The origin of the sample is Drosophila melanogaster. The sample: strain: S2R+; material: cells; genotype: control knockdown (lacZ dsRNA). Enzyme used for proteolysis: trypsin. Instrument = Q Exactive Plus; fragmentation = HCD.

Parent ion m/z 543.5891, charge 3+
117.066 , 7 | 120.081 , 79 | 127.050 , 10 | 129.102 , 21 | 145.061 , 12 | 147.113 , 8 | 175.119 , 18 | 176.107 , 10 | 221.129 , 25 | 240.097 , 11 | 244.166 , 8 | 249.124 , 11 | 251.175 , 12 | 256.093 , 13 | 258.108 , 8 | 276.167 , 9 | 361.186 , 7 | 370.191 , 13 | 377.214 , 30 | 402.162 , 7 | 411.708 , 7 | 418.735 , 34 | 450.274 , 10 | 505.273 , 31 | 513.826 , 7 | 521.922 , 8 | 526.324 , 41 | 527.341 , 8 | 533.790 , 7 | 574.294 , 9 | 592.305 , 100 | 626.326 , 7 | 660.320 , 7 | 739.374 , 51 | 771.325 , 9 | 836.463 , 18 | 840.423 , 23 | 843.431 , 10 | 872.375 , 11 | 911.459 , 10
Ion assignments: 175.119 is y1 | 276.167 is y2 | 377.214 is y3 | 505.273 is y4 | 592.305 is y5 | 739.374 is y6 | 370.191 is y6(2+) | 840.423 is y7 | 911.459 is y8 | 145.061 is b2 | 402.162 is b4 | 574.294 is y5-18 | 361.186 is y6-18(2+) | 411.708 is y7-18(2+) | 127.050 is b2-18 | 256.093 is b3-18 | 771.325 is b8-18 | 872.375 is b9-18 | 117.066 is a2 | 221.129 is internal-TF-28 | 240.097 is internal-EQ-18 | 249.124 is internal-TF | 258.108 is internal-EQ | 120.081 is F immonium
Best candidate: GSEQQTSATFSQTTR (prob. 0.99)
Modifications: none | Elemental formula: C65H105N21O28 | Explained intensity: 70% | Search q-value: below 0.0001 | Protein: Eukaryotic translation initiation factor 4G1, isoform B (eIF4G1, A8DZ29) | Protein positions: 1529-1543 | Neutral mass: 1627.745 Da | Order taken from the database: G1-S2, E3-Q4, Q5-S7